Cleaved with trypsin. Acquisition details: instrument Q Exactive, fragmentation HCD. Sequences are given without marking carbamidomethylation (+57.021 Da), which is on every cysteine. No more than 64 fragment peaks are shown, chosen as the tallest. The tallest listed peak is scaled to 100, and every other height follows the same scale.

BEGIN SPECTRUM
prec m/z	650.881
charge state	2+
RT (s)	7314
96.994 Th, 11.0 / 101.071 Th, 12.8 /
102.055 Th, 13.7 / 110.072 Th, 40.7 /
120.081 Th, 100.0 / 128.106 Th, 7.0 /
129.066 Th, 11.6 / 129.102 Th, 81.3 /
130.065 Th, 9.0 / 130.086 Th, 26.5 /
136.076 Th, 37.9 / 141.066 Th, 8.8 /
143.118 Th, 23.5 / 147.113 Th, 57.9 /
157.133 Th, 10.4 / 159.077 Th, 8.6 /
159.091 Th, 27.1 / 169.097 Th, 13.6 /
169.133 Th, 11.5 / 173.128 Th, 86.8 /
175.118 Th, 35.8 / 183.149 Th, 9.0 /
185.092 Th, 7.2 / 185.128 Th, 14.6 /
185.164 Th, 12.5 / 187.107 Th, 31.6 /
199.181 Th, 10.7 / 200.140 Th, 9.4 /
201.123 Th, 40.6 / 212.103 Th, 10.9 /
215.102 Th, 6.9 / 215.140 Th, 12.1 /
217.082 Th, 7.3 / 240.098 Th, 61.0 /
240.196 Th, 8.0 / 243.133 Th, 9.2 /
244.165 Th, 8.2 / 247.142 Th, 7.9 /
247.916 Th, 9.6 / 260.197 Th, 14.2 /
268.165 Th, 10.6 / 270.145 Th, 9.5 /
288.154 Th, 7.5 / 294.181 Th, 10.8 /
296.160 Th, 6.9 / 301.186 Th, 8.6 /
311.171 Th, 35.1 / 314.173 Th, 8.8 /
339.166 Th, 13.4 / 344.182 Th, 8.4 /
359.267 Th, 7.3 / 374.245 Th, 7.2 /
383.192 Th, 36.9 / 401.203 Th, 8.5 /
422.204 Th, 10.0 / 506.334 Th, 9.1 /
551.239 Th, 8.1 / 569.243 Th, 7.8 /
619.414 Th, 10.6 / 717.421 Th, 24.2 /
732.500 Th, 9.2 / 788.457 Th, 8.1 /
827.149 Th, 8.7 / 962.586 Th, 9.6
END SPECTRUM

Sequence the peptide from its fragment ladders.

The 2+ precursor at m/z 650.881 corresponds to a neutral mass of 1299.747 Da.

y ladder (C-terminus first), start = water + proton (19.018):
y1 147.113: +128.095 = K
y2 260.197: +113.084 = L/I
y3 359.267: +99.070 = V
y4 506.334: +147.067 = F
y5 619.414: +113.080 = L/I
y6 732.500: +113.086 = L/I
y8 962.586: +230.086 = possibly E + T (order not shown)
What remains between the final y ion and the whole peptide (MH+)? 338.17 = residues left unassigned

The b-ion series, read from the N-terminus, with a start of 1.007 (one proton):
b ion 240.098: +239.091 = residues left unassigned
b ion 339.166: +99.068 = V

Sequence with mass gaps: <gap 239.091>V<gap 230.086>LLFVLK. I and L are not distinguished.

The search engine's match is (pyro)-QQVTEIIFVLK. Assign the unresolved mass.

Gap 239.091 -> (pyro)-QQ (239.091)
Gap 230.086 -> TE (230.090)
The peptide's calculated mass is 1299.744 Da.

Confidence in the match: 99%
Matched peaks: 101.071 immonium Q, 102.055 immonium E, 120.081 immonium F, 129.102 y_1-H2O, 130.086 y_1-NH3, 147.113 y_1, 212.103 a_2, 240.098 b_2, 260.197 y_2, 311.171 a_3, 339.166 b_3, 344.182 int. TEI, 359.267 y_3, 374.245 int. IIF, 422.204 b_4-H2O, 506.334 y_4, 619.414 y_5, 732.500 y_6, 962.586 y_8